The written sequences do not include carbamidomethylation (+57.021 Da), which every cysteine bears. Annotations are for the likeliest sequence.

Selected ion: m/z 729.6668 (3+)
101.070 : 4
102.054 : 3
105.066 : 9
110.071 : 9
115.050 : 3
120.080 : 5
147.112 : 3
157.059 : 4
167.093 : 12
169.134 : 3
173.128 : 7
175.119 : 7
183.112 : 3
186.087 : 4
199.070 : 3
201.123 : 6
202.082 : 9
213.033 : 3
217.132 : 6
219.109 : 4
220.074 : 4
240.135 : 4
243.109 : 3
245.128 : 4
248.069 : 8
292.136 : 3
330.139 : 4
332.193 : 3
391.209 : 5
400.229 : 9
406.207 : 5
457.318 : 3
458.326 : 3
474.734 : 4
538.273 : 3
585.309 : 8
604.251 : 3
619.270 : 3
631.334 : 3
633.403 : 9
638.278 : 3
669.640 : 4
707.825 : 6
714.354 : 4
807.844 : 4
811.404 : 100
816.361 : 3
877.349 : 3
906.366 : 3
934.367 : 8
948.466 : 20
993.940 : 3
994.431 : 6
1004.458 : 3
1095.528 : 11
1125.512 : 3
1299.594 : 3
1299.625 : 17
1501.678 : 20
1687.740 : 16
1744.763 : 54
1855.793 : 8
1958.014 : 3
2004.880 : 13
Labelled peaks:
- y1 +R, 175.119
- y3 +PQ, 400.229
- y5 +GQ, 585.309
- y6 +E, 714.354
- y7 +P, 811.404
- y7++, 406.207
- y8 +H, 948.466
- y8++, 474.734
- y9 +F, 1095.528
- y11 +GF, 1299.625
- y12++ +D, 707.825
- y13 +S, 1501.678
- y15 +GE, 1687.740
- y16 +G, 1744.763
- y19++ +GGQ, 993.940
- b2 +LS, 201.123
- y17-NH3, 1855.793
- b2-H2O, 183.112
- b3-H2O, 240.135
- a2, 173.128
- int GG, 115.050
- int GQ, 186.087
- int SGG, 202.082
- int GGQ, 243.109
- int SGGQ, 330.139
- immonium Q, 101.070
- immonium E, 102.054
- immonium H, 110.071
- immonium F, 120.080
Best candidate: LSGGQGGESDGFFHPEGQPQR
Reliability: 0.99
Also possible: none close
Mods: none; Calculated mass: 2185.9777 Da; Bond coverage: 13 of 20; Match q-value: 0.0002; Measured neutral mass: 2185.979 Da

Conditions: Digestion: trypsin. Data were collected on Orbitrap Fusion Lumos.